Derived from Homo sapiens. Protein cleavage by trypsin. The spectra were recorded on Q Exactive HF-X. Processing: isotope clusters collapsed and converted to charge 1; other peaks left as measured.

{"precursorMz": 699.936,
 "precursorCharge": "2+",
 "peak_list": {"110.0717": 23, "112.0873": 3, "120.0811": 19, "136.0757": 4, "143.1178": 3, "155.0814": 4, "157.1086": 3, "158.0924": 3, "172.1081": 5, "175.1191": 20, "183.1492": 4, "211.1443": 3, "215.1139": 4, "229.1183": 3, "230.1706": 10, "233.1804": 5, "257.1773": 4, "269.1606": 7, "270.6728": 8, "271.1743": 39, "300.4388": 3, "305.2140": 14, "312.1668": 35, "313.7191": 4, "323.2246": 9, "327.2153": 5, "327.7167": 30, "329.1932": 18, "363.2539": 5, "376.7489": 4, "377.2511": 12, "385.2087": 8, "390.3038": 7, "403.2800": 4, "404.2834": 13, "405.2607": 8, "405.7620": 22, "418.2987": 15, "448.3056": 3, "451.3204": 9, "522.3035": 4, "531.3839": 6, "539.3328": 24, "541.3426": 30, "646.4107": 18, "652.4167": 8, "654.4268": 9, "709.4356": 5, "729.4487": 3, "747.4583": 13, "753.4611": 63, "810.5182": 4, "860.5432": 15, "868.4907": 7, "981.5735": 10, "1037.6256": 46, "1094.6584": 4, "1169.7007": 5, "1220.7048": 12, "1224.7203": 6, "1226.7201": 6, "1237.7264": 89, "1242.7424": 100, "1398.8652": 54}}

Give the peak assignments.
112.0873 (imm. R-NH3), 157.1086 (y1-H2O), 158.0924 (y1-NH3), 175.1191 (y1), 215.1139 (y2-NH3), 305.2140 (cleaved tag), 312.1668 (y3-NH3), 329.1932 (y3), 390.3038 (a1), 418.2987 (b1), 522.3035 (y5-NH3), 531.3839 (b2), 539.3328 (y5), 646.4107 (b3), 652.4167 (y6), 729.4487 (b4-H2O), 747.4583 (b4), 753.4611 (y7), 860.5432 (b5), 868.4907 (y8), 981.5735 (y9), 1398.8652 (precursor)

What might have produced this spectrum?
[TMTpro]-LLDTLPLPGR, probability 0.99

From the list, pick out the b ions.
b1, b2, b3, b4 and b5.

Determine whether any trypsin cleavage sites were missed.
No missed sites.

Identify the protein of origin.
Ankyrin repeat and SOCS box protein 2 (ASB2, Q96Q27), residues 615 to 624.